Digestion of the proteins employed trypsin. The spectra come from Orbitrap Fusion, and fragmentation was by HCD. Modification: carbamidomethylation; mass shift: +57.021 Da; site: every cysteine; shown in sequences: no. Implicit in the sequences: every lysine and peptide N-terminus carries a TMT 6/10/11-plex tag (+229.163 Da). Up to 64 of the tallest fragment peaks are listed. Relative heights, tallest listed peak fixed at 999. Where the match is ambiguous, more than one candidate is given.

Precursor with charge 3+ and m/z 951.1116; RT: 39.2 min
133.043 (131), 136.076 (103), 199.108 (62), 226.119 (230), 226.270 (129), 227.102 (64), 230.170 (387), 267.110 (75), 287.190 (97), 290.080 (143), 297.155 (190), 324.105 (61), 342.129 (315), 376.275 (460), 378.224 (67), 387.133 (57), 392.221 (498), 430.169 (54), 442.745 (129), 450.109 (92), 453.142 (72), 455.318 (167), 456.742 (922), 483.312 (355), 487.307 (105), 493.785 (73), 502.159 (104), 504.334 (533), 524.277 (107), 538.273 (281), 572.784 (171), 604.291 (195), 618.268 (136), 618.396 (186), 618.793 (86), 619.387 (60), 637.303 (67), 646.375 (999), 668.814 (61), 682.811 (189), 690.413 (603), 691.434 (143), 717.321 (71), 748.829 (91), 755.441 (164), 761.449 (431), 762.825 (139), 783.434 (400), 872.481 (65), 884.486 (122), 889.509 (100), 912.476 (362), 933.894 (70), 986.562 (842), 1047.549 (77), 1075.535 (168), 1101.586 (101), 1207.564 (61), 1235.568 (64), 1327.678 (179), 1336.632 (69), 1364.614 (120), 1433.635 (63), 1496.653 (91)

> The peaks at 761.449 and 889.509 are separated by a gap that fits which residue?
Subtraction gives 128.060, which matches the residue mass of glutamine (Q) (128.059).

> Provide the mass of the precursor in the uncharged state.
The calculation (m/z − 1.00728) × 3 returns 2850.313 Da.

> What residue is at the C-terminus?
It is lysine (K).

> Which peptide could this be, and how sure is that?
1. GPVYHEYCECPEDPQAWQK (confidence 99%)

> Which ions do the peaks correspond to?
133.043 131 immonium C(cam)
136.076 103 immonium Y
199.108 62 int. PE-CO
226.119 230 int. PQ
226.270 129 none
227.102 64 int. PE
230.170 387 intact tag
267.110 75 int. HE
287.190 97 b1
290.080 143 int. CE
297.155 190 int. PQA
324.105 61 none
342.129 315 int. PED
376.275 460 y1
378.224 67 none
387.133 57 int. ECP
392.221 498 b5^2+
430.169 54 int. YHE
442.745 129 none
450.109 92 int. CEC
453.142 72 int. EYC
455.318 167 a3
456.742 922 b6^2+
483.312 355 b3
487.307 105 y2-NH3
493.785 73 y6^2+
502.159 104 int. CPED
504.334 533 y2
524.277 107 none
538.273 281 b7^2+
572.784 171 none
604.291 195 none
618.268 136 none
618.396 186 none
618.793 86 none
619.387 60 none
637.303 67 none
646.375 999 b4
668.814 61 none
682.811 189 b9^2+
690.413 603 y3
691.434 143 none
717.321 71 none
748.829 91 none
755.441 164 a5
761.449 431 y4
762.825 139 b10^2+
783.434 400 b5
872.481 65 y5-NH3
884.486 122 a6
889.509 100 y5
912.476 362 b6
933.894 70 none
986.562 842 y6
1047.549 77 a7
1075.535 168 b7
1101.586 101 y7
1207.564 61 none
1235.568 64 b8
1327.678 179 y9
1336.632 69 none
1364.614 120 b9
1433.635 63 none
1496.653 91 none